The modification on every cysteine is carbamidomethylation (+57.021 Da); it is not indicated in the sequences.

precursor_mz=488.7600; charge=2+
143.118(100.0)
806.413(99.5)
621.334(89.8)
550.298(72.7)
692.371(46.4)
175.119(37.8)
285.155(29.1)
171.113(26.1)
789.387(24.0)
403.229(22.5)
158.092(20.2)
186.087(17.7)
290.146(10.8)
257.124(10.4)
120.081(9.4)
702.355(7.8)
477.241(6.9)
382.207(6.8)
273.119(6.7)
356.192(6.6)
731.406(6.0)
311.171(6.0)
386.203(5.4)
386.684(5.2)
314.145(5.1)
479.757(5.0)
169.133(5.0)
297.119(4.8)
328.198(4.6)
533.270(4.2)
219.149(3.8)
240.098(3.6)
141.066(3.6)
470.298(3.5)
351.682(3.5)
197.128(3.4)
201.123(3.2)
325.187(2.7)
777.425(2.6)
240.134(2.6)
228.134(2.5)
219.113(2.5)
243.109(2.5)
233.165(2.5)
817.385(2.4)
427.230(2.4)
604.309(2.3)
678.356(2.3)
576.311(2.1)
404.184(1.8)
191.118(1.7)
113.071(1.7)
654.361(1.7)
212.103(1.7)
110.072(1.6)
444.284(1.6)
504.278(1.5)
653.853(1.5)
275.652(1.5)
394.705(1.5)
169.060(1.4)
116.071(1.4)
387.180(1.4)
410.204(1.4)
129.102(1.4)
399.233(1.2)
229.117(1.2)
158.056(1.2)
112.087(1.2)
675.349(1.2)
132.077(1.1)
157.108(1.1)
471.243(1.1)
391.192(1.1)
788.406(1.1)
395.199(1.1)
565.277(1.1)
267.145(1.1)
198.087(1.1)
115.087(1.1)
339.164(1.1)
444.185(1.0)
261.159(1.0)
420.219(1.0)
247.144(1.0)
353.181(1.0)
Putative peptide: GINAAFLDR
Probability correct: 0.90
Also possible: nothing close
Elemental formula: C43H69N13O13
Theoretical neutral mass: 975.5138 Da
Precursor mass error: -8.5 ppm
Protein match: Endonuclease/exonuclease/phosphatase family domain-containing protein 1 (EEPD1, Q7L9B9)
Species: Homo sapiens
Order taken from the database: G1-I2
Annotated peaks: y1 (175.119), y2 (290.146), y3 (403.229), y4 (550.298), y4 2+ (275.652), y5 (621.334), y5 2+ (311.171), y6 (692.371), y7 (806.413), b2 (171.113), b3 (285.155), b4 (356.192), b5 (427.230), y1-H2O (157.108), y1-NH3 (158.092), y2-NH3 (273.119), y3-NH3 (386.203), y4-NH3 (533.270), y5-NH3 (604.309), y6-NH3 (675.349), y7-H2O (788.406), y7-NH3 (789.387), y7-H2O 2+ (394.705), y7-NH3 2+ (395.199), b3-H2O (267.145), b4-NH3 (339.164), b5-NH3 (410.204), a2 (143.118), a4 (328.198), a5 (399.233), parent-H2O 2+ (479.757), internal NA (186.087), internal AF-CO (191.118), internal LD-CO (201.123), internal AF (219.113), internal IN (228.134), internal LD (229.117), internal FL-CO (233.165), internal NAA (257.124), internal FL (261.159), Imm-R-NH3 (112.087), Imm-F (120.081)

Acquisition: Sample: Homo sapiens. Ion dissociation was performed by HCD.